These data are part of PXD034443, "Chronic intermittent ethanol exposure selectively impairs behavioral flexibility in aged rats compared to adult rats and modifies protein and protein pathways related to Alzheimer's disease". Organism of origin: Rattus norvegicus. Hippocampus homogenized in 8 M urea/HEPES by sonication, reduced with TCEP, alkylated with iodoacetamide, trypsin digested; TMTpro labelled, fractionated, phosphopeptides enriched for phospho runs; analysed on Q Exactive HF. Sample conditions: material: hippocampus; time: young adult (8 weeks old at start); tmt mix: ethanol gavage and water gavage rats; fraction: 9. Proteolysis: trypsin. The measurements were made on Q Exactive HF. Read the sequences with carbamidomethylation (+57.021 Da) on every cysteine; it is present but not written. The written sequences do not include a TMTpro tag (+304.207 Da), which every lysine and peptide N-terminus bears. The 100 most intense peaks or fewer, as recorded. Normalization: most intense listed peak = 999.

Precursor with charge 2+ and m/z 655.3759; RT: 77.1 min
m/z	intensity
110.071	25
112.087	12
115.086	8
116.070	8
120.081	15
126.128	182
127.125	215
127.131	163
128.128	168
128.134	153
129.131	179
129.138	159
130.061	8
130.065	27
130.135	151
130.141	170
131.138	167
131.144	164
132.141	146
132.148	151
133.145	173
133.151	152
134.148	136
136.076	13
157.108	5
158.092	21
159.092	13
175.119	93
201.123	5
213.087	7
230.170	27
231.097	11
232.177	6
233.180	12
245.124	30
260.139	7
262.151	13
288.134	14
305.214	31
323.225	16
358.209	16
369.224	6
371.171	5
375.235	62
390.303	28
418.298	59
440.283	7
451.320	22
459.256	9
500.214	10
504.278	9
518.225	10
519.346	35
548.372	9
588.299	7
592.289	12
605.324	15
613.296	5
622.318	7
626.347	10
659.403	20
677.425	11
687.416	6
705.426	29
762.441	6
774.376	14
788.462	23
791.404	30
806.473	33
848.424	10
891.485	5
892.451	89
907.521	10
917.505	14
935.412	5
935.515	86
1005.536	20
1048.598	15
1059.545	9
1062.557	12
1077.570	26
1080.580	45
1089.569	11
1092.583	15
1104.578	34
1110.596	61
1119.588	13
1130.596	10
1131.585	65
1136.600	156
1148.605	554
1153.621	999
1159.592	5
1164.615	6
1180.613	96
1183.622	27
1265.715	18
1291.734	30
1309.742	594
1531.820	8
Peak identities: 175.119 [y1 +R]; 262.151 [y2 +S]; 375.235 [y3 +L]; 504.278 [y4 +E]; 605.324 [y5 +T]; 791.404 [y6 +W]; 892.451 [y7 +T]; 418.298 [b1 +I]; 519.346 [b2 +T]; 705.426 [b3 +W]; 806.473 [b4 +T]; 935.515 [b5 +E]; 1048.598 [b6 +L]; 157.108 [y1-H2O]; 158.092 [y1-NH3]; 245.124 [y2-NH3]; 358.209 [y3-NH3]; 588.299 [y5-NH3]; 774.376 [y6-NH3]; 687.416 [b3-H2O]; 788.462 [b4-H2O]; 917.505 [b5-H2O]; 390.303 [a1]; 677.425 [a3]; 907.521 [a5]; 1309.742 [precursor]; 112.087 [immonium R-NH3]; 159.092 [immonium W]; 305.214 [cleaved tag]; 126.128 [reporter ion]; 127.125 [reporter ion]; 127.131 [reporter ion]; 128.128 [reporter ion]; 128.134 [reporter ion]; 129.131 [reporter ion]; 129.138 [reporter ion]; 130.135 [reporter ion]; 130.141 [reporter ion]; 131.138 [reporter ion]; 131.144 [reporter ion]; 132.141 [reporter ion]; 132.148 [reporter ion]; 133.145 [reporter ion]; 133.151 [reporter ion]; 134.148 [reporter ion]
Interpretation: ITWTELSR
Estimated confidence: 99%
Elemental formula: C53[13C]7H97N13[15N]2O17
Calculated mass: 1308.7362 Da
Error: +0.8 ppm
Explained intensity: 61%
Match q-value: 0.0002
Measured neutral mass: 1308.737 Da
Stretches of unproven order: none